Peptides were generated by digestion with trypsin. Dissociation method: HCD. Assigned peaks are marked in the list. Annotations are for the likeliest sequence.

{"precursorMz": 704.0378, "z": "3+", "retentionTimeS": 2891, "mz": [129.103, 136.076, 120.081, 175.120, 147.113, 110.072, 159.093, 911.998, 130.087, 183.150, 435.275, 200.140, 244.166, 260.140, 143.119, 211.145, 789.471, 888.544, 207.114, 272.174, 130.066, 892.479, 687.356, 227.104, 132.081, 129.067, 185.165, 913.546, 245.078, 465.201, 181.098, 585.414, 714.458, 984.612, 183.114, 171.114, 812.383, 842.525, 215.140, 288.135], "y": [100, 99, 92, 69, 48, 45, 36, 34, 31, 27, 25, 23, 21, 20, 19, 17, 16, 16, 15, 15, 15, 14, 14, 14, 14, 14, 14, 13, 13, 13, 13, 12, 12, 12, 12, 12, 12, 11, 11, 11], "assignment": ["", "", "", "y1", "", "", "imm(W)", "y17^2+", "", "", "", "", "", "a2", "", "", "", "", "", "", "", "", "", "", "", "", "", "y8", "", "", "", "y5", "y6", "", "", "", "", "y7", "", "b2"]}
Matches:
  TWGGRPEN[Deamidated]VQAAQEALLIR (0.70)
  TWGGRPENVQ[Deamidated]AAQEALLIR (0.15)
The fragments leave the site open.
Measured neutral mass: 2109.092 Da